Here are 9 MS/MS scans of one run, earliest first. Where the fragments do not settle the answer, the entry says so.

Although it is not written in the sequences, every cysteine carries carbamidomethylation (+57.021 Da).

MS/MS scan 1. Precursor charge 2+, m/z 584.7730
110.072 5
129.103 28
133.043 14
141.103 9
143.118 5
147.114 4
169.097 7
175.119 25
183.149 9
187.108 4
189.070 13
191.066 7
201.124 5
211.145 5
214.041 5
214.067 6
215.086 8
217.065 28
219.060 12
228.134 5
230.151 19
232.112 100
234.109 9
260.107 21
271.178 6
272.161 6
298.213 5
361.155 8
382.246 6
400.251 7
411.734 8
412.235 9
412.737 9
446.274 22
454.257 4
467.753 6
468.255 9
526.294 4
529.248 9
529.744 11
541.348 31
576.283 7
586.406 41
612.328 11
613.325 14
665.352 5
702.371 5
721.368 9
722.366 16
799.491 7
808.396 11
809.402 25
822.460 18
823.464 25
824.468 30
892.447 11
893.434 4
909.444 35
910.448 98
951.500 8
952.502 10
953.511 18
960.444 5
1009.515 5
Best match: CVTSGW[+31.9898]GLTR (prob. 0.85)
Calculated mass: 1167.5343 Da; Backbone bonds with an ion: 5 of 9; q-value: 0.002
Identified fragments: a1 = 133.043, y1 = 175.119, a2 = 232.112, b2 = 260.107, internal-GLT = 272.161, b3 = 361.155, y4 = 446.274, y6 = 721.368, y7 = 808.396, y8 = 909.444

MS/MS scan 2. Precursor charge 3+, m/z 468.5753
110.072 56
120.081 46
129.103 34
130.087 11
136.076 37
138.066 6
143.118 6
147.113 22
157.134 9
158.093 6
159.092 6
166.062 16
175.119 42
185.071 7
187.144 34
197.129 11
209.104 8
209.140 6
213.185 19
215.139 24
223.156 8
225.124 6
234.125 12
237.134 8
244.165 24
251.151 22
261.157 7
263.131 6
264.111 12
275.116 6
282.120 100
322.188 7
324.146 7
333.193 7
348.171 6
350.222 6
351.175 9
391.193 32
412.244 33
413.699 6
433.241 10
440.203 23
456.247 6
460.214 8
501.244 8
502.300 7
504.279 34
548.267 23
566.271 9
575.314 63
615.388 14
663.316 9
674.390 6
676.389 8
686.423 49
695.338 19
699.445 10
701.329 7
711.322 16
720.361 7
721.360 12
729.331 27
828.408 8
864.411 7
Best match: LNHGGSYVALTDR at M+1 (prob. 0.95)
Calculated mass: 1401.7001 Da; Backbone bonds with an ion: 6 of 12; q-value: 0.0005
Identified fragments: immonium H = 110.072, immonium Y = 136.076, y1-NH3 = 158.093, y1 = 175.119, b3-NH3 = 348.171, y3 = 391.193, y4 = 504.279, b6-H2O = 548.267, b6 = 566.271, y5 = 575.314, y6 = 674.390, b7-H2O = 711.322, b7 = 729.331, b8 = 828.408

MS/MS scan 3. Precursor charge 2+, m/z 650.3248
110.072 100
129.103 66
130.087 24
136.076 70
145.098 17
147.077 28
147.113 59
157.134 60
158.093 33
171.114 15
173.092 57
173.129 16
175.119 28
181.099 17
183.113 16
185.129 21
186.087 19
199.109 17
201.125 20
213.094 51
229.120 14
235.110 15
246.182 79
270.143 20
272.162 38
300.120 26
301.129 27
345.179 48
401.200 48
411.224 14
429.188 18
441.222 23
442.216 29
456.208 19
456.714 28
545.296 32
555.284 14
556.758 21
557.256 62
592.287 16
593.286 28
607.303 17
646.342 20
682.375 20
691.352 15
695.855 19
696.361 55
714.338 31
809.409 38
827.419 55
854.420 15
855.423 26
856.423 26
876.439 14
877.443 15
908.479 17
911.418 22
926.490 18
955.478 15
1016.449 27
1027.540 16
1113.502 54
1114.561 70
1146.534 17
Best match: TAVEPALEGSPTAG (prob. 0.80)
Identified fragments: a2 = 145.098, y2 = 147.077, b2 = 173.092, b3 = 272.162, y4 = 345.179, b4 = 401.200, b7 = 682.375, b10 = 955.478

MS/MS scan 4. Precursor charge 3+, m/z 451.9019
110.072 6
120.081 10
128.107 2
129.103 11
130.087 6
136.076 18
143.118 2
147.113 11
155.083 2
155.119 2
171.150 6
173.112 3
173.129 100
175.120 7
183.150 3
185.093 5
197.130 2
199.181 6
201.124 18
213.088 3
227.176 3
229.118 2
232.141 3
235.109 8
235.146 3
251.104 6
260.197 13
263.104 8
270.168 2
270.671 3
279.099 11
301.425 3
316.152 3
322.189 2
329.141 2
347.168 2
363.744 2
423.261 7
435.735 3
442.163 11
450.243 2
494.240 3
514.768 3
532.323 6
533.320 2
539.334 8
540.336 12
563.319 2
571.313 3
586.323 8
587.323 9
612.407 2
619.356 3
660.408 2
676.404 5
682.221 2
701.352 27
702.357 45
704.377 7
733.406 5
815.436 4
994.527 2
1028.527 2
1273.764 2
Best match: DPITGHNSPLFR (prob. 0.90)
Calculated mass: 1352.6837 Da; Backbone bonds with an ion: 8 of 11; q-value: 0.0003
Identified fragments: immonium H = 110.072, immonium F = 120.081, y1 = 175.120, a2 = 185.093, b2 = 213.088, y2 = 322.189, y7 2+ = 435.735, y9 2+ = 514.768, y4 = 532.323, y10 2+ = 571.313, y5 = 619.356, y6 = 733.406, y9 = 1028.527

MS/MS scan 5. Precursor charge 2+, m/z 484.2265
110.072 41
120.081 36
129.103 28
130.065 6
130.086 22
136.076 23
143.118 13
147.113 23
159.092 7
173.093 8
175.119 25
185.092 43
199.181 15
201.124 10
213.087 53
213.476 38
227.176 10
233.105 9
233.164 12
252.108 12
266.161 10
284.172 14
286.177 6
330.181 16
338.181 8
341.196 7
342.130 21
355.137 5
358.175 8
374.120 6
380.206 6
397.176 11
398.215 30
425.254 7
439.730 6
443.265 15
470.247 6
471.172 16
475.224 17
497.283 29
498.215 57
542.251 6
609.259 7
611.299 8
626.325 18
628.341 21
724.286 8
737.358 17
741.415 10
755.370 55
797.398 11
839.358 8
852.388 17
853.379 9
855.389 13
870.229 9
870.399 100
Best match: PDEEVGGHK (prob. 0.99)
Calculated mass: 966.4407 Da; Backbone bonds with an ion: 8 of 8; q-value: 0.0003
Identified fragments: immonium H = 110.072, y1-H2O = 129.103, y1-NH3 = 130.086, y1 = 147.113, a2 = 185.092, b2 = 213.087, internal-GGH = 252.108, y2-H2O = 266.161, y2 = 284.172, y3 = 341.196, b3 = 342.130, internal-DEE = 374.120, y4-H2O = 380.206, y4 = 398.215, b4 = 471.172, p-H2O 2+ = 475.224, y5 = 497.283, y6 = 626.325, y7-H2O = 737.358, y7 = 755.370, y8-H2O = 852.388, y8 = 870.399

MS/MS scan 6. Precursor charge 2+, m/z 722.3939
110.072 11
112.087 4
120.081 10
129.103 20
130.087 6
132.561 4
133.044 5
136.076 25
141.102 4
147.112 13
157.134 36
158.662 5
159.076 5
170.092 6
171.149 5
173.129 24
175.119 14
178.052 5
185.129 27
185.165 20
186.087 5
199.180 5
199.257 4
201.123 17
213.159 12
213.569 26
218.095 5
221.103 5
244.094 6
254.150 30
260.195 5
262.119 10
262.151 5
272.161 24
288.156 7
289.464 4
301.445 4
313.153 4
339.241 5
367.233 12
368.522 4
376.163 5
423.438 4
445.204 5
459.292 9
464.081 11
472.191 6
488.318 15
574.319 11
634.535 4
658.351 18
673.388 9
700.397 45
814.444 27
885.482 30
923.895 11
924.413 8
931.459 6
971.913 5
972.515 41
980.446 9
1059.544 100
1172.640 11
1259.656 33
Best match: AISISSANPDLISR (prob. 0.99)
Calculated mass: 1442.7729 Da; Backbone bonds with an ion: 10 of 13; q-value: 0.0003
Identified fragments: immonium R-NH3 = 112.087, a2 = 157.134, internal-SA = 159.076, internal-IS-CO = 173.129, y1 = 175.119, b2 = 185.129, internal-AN = 186.087, internal-IS = 201.123, b3-H2O = 254.150, y2 = 262.151, b3 = 272.161, internal-SIS = 288.156, b4-H2O = 367.233, y4 = 488.318, y6 = 700.397, y7 = 814.444, y8 = 885.482, y9 = 972.515, y10 = 1059.544, y11 = 1172.640, y12 = 1259.656

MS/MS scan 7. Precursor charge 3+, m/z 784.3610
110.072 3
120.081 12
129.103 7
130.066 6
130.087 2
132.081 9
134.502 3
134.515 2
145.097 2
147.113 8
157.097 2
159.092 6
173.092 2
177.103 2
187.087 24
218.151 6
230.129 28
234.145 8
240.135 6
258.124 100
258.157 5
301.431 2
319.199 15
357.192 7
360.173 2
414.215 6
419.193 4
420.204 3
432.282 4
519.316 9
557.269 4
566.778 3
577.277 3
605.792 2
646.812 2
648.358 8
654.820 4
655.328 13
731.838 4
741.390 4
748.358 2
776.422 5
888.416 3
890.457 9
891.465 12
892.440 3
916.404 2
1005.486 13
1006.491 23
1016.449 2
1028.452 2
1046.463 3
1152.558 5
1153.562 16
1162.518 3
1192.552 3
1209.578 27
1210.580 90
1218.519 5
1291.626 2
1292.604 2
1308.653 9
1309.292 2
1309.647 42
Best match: ATFSISHTEEDPFM[+15.9949]AIHADSK at M+1 (prob. 0.90)
Calculated mass: 2349.0583 Da; Backbone bonds with an ion: 6 of 20; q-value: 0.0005
Identified fragments: immonium H = 110.072, immonium F = 120.081, y1-H2O = 129.103, y1-NH3 = 130.087, a2 = 145.097, y1 = 147.113, b2 = 173.092, y2 = 234.145, y5 = 557.269, y10 2+ = 566.778, y7 = 741.390, b11 = 1218.519

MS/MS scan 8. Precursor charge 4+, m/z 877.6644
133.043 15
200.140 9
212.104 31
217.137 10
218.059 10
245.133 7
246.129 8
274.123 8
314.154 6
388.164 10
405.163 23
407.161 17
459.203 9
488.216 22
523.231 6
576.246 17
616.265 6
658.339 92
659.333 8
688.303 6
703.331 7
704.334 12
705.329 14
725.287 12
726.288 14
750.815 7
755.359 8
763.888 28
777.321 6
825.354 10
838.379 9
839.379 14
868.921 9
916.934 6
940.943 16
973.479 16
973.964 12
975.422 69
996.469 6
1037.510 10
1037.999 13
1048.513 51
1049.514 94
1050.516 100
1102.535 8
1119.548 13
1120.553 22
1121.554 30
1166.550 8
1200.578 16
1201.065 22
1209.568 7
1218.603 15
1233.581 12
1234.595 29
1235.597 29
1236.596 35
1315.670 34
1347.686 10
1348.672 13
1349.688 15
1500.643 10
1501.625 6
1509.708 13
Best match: CVQTHCVVNIDGVNHVLQEGASLPTSNPGCDK at M+2 (prob. 0.85)
Calculated mass: 3504.6184 Da; Backbone bonds with an ion: 8 of 31; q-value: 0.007
Identified fragments: a1 = 133.043, b3 = 388.164, y9 2+ = 488.216, y5 = 576.246, y7 = 777.321, b16 2+ = 916.934, b17 2+ = 973.479, y9 = 975.422, b18 2+ = 1037.510, b22-H2O 2+ = 1200.578, b22-NH3 2+ = 1201.065, b22 2+ = 1209.568

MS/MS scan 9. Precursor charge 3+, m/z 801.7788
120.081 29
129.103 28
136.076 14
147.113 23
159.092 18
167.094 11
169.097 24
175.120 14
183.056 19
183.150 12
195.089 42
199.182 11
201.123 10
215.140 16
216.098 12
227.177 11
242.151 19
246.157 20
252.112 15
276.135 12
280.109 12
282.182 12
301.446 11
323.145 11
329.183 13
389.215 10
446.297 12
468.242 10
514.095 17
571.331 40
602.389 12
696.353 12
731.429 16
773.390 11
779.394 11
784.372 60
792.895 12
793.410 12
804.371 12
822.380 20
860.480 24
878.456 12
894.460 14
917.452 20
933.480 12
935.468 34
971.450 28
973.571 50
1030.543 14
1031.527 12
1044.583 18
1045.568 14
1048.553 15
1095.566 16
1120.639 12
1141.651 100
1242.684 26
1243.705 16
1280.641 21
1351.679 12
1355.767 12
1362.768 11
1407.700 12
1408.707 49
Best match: QFLW[+31.9898]GSALLITPALEEGVTVVK (prob. 0.85)
Calculated mass: 2402.3097 Da; Backbone bonds with an ion: 14 of 21; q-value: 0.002
Identified fragments: immonium F = 120.081, y1-H2O = 129.103, y1 = 147.113, immonium W = 159.092, internal-PA = 169.097, internal-LL-CO = 199.182, internal-VT = 201.123, y4-NH3 2+ = 215.140, internal-GSA = 216.098, internal-LL = 227.177, b2 = 276.135, internal-PAL = 282.182, internal-GSAL = 329.183, b3 = 389.215, y4 = 446.297, y11 2+ = 571.331, y6 = 602.389, y7 = 731.429, b7-H2O = 804.371, b7 = 822.380, y8 = 860.480, b8-H2O = 917.452, b8 = 935.468, y9 = 973.571, b9-H2O = 1030.543, b9-NH3 = 1031.527, y10 = 1044.583, b9 = 1048.553, y11 = 1141.651, y12 = 1242.684, y13 = 1355.767

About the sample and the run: Sample species: Danio rerio. Label-free proteomics of the zebrafish gastrointestinal tract to identify proteins underlying sexual dimorphism in digestion, absorption and drug metabolism. Sample details: material: gastrointestinal tract. The peptides result from digestion with trypsin. The instrument in this experiment was Q Exactive HF; ions were fragmented by HCD.